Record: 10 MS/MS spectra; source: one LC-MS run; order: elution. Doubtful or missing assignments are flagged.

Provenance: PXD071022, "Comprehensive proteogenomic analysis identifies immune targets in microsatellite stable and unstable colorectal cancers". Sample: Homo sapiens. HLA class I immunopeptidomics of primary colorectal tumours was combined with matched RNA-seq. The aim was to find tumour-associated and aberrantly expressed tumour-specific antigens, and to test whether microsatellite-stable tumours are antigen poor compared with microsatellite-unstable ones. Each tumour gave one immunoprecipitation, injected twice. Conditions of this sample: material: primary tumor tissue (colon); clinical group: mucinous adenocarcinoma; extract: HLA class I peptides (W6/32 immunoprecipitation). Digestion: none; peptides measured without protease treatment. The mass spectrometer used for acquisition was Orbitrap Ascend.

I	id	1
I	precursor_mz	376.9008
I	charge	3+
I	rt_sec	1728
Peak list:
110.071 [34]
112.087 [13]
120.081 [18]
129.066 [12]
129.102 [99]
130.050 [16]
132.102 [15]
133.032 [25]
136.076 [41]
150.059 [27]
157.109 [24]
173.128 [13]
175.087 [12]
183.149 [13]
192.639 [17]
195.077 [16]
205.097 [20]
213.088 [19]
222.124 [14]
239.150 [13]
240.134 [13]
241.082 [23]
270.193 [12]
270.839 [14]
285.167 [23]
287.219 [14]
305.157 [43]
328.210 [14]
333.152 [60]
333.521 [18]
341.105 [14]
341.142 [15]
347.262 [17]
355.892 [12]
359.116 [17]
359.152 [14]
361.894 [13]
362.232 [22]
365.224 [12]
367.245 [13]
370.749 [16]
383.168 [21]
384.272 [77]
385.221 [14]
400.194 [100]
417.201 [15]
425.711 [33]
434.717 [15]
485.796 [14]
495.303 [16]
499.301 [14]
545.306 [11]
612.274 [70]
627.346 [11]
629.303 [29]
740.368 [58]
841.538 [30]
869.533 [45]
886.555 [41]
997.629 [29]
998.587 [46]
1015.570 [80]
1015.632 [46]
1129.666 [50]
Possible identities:
  RLSKVREQL (confidence 0.90)
Calculated monoisotopic mass: 1127.6775 Da; Precursor error: +2.7 ppm; Intensity explained: 11%; Backbone bonds with an ion: 5 of 8; Observed mass: 1127.681 Da; Order taken from the database: R1-L2, S3-V5
Peak assignments: 112.087 -> R-17 immonium, 132.102 -> y1, 270.193 -> b2, 362.232 -> b6-17(2+), 370.749 -> b6(2+), 499.301 -> b8(2+), 545.306 -> y4, 627.346 -> y5-17, 841.538 -> a7, 869.533 -> b7

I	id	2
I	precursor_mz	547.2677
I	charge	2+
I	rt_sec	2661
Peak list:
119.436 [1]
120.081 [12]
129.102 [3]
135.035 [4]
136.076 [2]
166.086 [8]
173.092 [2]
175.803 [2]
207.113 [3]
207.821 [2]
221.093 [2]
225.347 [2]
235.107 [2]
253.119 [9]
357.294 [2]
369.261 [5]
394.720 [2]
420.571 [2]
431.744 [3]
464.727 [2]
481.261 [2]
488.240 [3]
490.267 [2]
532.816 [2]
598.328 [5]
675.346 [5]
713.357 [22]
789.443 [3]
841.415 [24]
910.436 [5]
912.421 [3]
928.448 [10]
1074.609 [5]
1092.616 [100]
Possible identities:
  RIVNDDQSF (confidence 0.99)
Calculated monoisotopic mass: 1092.5200 Da; Precursor error: +0.8 ppm; Intensity explained: 40%; Backbone bonds with an ion: 5 of 8; Observed mass: 1092.521 Da; Order taken from the database: R1-V3, N4-D5
Peak assignments: 120.081 -> F immonium, 166.086 -> y1, 235.107 -> y2-18, 253.119 -> y2, 369.261 -> b3, 464.727 -> b8(2+), 598.328 -> b5, 713.357 -> b6, 841.415 -> b7, 910.436 -> b8-18, 928.448 -> b8

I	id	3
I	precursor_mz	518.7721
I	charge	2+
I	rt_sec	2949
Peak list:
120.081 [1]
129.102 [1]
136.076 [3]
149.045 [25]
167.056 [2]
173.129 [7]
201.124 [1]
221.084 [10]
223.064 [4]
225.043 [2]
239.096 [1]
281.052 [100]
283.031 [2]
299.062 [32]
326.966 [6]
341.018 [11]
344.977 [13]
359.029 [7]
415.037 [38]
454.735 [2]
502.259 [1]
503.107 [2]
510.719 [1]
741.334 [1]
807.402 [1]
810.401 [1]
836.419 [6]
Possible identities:
  SIMEKTQSL (confidence 0.60)
  anything else (confidence 0.40)
Observed mass: 1035.530 Da
Peak assignments: 173.129 -> a2, 201.124 -> b2, 836.419 -> y7

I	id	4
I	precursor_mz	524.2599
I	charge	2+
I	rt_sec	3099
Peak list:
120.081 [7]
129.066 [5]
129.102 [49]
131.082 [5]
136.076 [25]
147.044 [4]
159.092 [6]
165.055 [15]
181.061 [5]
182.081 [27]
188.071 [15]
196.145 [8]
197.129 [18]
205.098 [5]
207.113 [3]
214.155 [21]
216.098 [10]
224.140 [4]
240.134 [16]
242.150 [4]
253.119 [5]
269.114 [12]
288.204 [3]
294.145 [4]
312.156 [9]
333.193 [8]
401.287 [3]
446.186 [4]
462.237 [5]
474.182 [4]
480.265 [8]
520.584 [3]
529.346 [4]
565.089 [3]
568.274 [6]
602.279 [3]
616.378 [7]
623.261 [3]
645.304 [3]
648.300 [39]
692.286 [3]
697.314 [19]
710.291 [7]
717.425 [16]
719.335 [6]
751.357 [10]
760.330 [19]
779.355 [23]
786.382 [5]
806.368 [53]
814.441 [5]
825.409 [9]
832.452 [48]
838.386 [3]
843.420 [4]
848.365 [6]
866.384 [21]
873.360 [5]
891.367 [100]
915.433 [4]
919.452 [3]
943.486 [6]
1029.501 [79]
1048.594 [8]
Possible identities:
  QISAGEEKW (confidence 0.99)
Calculated monoisotopic mass: 1046.5033 Da; Precursor error: +1.9 ppm; Intensity explained: 25%; Backbone bonds with an ion: 7 of 8; Observed mass: 1046.505 Da; Order taken from the database: G5-E6
Peak assignments: 159.092 -> W immonium, 205.098 -> y1, 214.155 -> a2, 216.098 -> internal-SAG, 224.140 -> b2-18, 242.150 -> b2, 312.156 -> b3-17, 333.193 -> y2, 462.237 -> y3, 568.274 -> b6-18, 648.300 -> y5, 697.314 -> b7-18, 719.335 -> y6, 806.368 -> y7, 825.409 -> b8-18, 843.420 -> b8, 919.452 -> y8
Probably mixed in: GVMDRGYSY (2+, m/z 524.23): 182.081 -> y1, 269.114 -> y2, 645.304 -> y5, 760.330 -> y6, 779.355 -> b7, 866.384 -> b8, 891.367 -> y7

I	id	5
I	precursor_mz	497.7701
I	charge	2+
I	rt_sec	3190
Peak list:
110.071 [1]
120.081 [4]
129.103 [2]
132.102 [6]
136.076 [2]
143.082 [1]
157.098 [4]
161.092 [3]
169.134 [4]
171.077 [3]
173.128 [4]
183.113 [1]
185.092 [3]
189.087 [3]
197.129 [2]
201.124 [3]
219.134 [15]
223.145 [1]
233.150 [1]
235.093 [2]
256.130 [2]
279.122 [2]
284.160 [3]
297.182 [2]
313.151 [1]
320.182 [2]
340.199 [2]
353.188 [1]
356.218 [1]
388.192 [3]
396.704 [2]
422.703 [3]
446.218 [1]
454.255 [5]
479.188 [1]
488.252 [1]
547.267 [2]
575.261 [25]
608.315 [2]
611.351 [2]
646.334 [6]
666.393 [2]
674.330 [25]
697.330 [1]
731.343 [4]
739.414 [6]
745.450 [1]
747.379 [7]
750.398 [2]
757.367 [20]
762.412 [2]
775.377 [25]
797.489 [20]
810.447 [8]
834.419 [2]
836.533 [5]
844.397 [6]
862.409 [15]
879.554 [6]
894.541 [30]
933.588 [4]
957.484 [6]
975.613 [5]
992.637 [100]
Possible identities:
  SPAGAGTLHAL (confidence 0.90)
Calculated monoisotopic mass: 993.5243 Da; Precursor error: +1.3 ppm; Intensity explained: 10%; Backbone bonds with an ion: 8 of 10; Observed mass: 993.526 Da; Order taken from the database: G6-L8
Peak assignments: 110.071 -> H immonium, 132.102 -> y1, 157.098 -> a2, 185.092 -> b2, 256.130 -> b3, 313.151 -> b4, 340.199 -> y3, 396.704 -> b9(2+), 454.255 -> y10(2+), 611.351 -> y6, 739.414 -> y8, 810.447 -> y9

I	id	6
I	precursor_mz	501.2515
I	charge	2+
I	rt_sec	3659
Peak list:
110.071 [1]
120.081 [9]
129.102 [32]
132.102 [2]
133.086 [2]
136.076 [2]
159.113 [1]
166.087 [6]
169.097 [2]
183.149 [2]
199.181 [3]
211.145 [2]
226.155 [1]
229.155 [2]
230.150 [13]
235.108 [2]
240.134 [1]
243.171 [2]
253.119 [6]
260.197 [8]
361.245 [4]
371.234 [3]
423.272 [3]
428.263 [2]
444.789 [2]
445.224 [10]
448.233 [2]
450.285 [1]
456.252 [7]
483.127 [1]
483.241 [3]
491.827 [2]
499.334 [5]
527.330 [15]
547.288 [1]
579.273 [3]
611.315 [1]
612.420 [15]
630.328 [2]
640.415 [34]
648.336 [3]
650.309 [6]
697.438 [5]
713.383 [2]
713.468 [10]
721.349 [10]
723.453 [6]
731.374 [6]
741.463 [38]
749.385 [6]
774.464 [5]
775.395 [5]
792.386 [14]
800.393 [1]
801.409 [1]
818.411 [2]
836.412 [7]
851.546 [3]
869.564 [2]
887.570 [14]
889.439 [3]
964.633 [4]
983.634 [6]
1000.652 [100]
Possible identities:
  KPSSFTTSF (confidence 0.90)
Calculated monoisotopic mass: 1000.4866 Da; Precursor error: +1.9 ppm; Intensity explained: 11%; Backbone bonds with an ion: 5 of 8; Observed mass: 1000.488 Da; Order taken from the database: K1-P2, S3-F5
Peak assignments: 120.081 -> F immonium, 166.087 -> y1, 226.155 -> b2, 235.108 -> y2-18, 253.119 -> y2, 547.288 -> b5, 630.328 -> b6-18, 648.336 -> b6, 731.374 -> b7-18, 749.385 -> b7, 818.411 -> b8-18, 836.412 -> b8

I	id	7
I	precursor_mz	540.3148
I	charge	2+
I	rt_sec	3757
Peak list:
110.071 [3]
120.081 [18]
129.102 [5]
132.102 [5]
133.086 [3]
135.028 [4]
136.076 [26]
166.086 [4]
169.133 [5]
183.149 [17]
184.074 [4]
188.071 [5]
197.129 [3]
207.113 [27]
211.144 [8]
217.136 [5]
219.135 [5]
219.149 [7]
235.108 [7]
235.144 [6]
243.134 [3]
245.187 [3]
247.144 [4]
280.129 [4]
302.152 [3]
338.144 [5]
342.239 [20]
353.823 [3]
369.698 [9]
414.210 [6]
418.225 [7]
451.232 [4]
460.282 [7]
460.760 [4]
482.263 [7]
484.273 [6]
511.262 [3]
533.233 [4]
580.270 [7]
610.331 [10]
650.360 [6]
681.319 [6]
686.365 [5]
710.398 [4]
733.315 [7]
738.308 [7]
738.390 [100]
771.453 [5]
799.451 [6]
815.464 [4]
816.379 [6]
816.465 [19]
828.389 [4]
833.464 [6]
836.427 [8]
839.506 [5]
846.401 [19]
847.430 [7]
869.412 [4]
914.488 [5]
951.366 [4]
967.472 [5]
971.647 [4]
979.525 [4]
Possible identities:
  RQEPVQPLL (confidence 0.80)
  GPRTPTQPLL (confidence 0.20)
The fragments do not clearly separate these candidates.
Observed mass: 1078.615 Da
Peak assignments (top candidate): 132.102 -> y1, 245.187 -> y2, 342.239 -> y3, 369.698 -> b6(2+), 414.210 -> b3, 418.225 -> b7(2+), 511.262 -> b4, 610.331 -> b5, 710.398 -> a6, 738.390 -> b6

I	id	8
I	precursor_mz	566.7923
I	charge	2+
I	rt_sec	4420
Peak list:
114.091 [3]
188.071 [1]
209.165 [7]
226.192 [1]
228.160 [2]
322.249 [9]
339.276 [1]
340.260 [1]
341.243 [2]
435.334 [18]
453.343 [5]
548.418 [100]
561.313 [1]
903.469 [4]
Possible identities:
  TQDNITVRW (confidence 0.90)
Calculated monoisotopic mass: 1131.5673 Da; Precursor error: +2.4 ppm; Intensity explained: 3%; Backbone bonds with an ion: 2 of 8; Observed mass: 1131.570 Da; Order taken from the database: T1-Q2, D3-I5, T6-W9
Peak assignments: 561.313 -> y4, 903.469 -> y7

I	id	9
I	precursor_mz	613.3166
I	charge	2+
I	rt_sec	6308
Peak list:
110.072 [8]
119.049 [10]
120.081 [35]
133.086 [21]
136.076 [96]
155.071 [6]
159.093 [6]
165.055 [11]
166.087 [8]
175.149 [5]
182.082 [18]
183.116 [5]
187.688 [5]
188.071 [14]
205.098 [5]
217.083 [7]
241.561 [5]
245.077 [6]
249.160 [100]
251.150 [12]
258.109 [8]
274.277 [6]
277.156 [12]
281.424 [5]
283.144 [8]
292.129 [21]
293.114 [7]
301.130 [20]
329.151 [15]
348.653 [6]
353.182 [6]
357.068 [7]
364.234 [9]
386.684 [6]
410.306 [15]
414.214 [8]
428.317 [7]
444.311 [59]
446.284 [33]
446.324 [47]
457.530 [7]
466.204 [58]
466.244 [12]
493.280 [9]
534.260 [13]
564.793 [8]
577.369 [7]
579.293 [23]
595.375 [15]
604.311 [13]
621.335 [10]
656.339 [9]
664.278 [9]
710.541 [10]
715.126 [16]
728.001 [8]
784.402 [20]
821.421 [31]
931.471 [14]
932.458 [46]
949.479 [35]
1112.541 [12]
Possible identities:
  LYQEIIHYF (confidence 0.99)
Calculated monoisotopic mass: 1224.6179 Da; Precursor error: +0.6 ppm; Intensity explained: 57%; Backbone bonds with an ion: 8 of 8; Observed mass: 1224.619 Da; Order taken from the database: none
Peak assignments: 110.072 -> H immonium, 120.081 -> F immonium, 136.076 -> Y immonium, 166.087 -> y1, 249.160 -> a2, 251.150 -> internal-IH, 258.109 -> internal-QE, 277.156 -> b2, 292.129 -> internal-YQ, 301.130 -> internal-HY, 329.151 -> y2, 364.234 -> internal-IIH, 414.214 -> internal-IHY, 466.204 -> y3, 466.244 -> y7-18(2+), 493.280 -> internal-EIIH, 534.260 -> b4, 579.293 -> y4, 604.311 -> parent-18(2+), 821.421 -> y6, 931.471 -> y7-18, 932.458 -> y7-17, 949.479 -> y7, 1112.541 -> y8

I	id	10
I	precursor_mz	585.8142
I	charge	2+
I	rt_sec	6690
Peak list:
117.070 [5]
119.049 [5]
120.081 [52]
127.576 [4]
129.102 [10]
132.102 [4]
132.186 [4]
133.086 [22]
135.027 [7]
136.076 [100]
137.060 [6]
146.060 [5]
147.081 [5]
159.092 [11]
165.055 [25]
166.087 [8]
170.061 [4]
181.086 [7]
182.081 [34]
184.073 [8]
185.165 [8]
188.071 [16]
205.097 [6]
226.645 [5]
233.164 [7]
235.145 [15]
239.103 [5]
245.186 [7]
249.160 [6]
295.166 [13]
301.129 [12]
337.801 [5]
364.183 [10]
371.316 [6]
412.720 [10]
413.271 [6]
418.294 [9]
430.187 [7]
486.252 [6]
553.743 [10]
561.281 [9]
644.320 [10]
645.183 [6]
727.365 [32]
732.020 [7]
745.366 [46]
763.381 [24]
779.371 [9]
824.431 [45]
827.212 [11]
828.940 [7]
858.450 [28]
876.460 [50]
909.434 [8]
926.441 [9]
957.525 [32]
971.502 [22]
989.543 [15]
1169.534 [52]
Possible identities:
  HYFITTLLY (confidence 0.99)
Calculated monoisotopic mass: 1169.6121 Da; Precursor error: +1.5 ppm; Intensity explained: 43%; Backbone bonds with an ion: 5 of 8; Observed mass: 1169.614 Da; Order taken from the database: H1-Y2, F3-I4
Peak assignments: 120.081 -> F immonium, 136.076 -> Y immonium, 182.081 -> y1, 295.166 -> y2, 301.129 -> b2, 430.187 -> b3-18, 561.281 -> b4, 644.320 -> b5-18, 745.366 -> b6-18, 763.381 -> b6, 858.450 -> b7-18, 876.460 -> b7, 989.543 -> b8